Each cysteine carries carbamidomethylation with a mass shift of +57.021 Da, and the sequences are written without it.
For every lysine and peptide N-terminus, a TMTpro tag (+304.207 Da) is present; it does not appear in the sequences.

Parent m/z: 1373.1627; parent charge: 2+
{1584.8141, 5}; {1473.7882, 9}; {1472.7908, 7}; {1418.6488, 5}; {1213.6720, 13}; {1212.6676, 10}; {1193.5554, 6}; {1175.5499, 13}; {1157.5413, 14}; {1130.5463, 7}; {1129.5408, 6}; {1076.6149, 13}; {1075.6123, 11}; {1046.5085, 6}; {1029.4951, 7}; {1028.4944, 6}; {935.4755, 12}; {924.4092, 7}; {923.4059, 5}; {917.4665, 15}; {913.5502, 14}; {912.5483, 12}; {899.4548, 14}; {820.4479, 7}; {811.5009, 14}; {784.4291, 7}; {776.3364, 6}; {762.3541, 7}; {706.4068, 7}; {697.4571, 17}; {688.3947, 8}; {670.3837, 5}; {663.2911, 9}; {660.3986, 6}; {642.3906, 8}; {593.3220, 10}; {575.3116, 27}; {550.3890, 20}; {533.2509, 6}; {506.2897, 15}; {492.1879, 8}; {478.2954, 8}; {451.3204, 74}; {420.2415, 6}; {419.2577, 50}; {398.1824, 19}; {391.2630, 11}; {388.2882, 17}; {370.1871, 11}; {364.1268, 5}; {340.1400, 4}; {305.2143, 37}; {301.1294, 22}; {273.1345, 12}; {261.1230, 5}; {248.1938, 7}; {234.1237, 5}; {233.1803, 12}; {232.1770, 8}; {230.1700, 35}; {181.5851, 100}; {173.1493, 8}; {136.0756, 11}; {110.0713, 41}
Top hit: NSSINDEEPY[Phospho]HYTNFVK - 0.50; alternatively NSS[Phospho]INDEEPYHYTNFVK - 0.45
The fragments leave the site open.
Identified fragments for the leading candidate:
110.0713  H immonium
136.0756  Y immonium
273.1345  int HY-CO
301.1294  int HY
305.2143  whole tag
391.2630  a1+
419.2577  b1+
451.3204  y1+
478.2954  a2+
506.2897  b2+
550.3890  y2+
575.3116  b3-H2O+
593.3220  b3+
688.3947  b4-H2O+
697.4571  y3+
706.4068  b4+
811.5009  y4+
820.4479  b5+
912.5483  y5+
917.4665  b6-H2O+
935.4755  b6+
1046.5085  b7-H2O+
1075.6123  y6+
1076.6149  y6+ M+1
1175.5499  b8-H2O+
1193.5554  b8+
1212.6676  y7+
1213.6720  y7+ M+1

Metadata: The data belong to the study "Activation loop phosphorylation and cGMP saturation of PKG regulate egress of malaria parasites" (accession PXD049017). Organism of origin: Plasmodium falciparum 3D7. Saponin-lysed schizonts, urea extraction, LysC/trypsin digestion, TMTpro 18-plex labelling, SMOAC (TiO2 and Fe-NTA) phosphopeptide enrichment, high-pH reversed-phase fractionation; nanoLC on 50 cm EASY-Spray column, Orbitrap DDA with HCD MS2 and SPS MS3. Conditions of this sample: strain: 3D7; material: schizonts; treatment: compound 2 for 2 h then washout for 15 min; extract: phosphopeptides (SMOAC TiO2 and Fe-NTA), high pH reversed-phase fraction; tmt mix: PKG-GFP control, pkg T695A and pkg T695E lines (rapamycin treated), 3 biological x 2 technical replicates; fraction: 4. The digesting enzyme was trypsin. The instrument in this experiment was Orbitrap Eclipse; ions were fragmented by HCD.